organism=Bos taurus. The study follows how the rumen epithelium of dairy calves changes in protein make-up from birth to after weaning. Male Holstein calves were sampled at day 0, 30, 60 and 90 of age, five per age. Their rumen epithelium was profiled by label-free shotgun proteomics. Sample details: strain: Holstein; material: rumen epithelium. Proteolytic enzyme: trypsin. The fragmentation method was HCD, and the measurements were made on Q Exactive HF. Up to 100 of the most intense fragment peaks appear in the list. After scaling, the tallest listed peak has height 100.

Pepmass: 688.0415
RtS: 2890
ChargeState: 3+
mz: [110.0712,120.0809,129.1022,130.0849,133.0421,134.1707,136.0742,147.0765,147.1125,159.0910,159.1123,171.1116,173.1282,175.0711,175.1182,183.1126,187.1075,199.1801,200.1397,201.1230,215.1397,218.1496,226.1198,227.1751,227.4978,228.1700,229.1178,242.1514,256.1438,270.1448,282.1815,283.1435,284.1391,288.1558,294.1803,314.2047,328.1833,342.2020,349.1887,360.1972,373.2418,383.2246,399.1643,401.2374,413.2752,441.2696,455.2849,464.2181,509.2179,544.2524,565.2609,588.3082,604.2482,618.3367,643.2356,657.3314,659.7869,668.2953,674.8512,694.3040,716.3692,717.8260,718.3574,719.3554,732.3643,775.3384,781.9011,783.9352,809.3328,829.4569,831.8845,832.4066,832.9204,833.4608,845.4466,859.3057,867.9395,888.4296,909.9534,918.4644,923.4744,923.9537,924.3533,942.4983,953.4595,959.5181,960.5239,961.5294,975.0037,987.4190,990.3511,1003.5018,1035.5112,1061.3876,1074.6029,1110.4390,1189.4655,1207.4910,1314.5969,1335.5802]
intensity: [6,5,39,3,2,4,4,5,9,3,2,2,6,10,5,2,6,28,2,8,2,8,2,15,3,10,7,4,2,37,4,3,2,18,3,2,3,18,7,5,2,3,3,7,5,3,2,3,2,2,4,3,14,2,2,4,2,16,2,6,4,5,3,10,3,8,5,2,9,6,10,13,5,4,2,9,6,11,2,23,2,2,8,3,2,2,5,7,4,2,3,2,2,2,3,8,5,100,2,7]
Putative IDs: {"ILTATVDNANVVLQIDNAR with a sodium ion in place of a proton (+21.982 Da); the site is not settled": "40%"}
Neutral mass: 2061.103 Da
Fragment ions: 175.1182 is y1; 360.1972 is y3; 588.3082 is y5; 716.3692 is y6; 829.4569 is y7; 732.3643 is y13^2; 781.9011 is y14^2; 867.9395 is y16^2; 918.4644 is y17^2; 975.0037 is y18^2; 227.1751 is b2; 1035.5112 is b10; 909.9534 is y17-17^2; 199.1801 is a2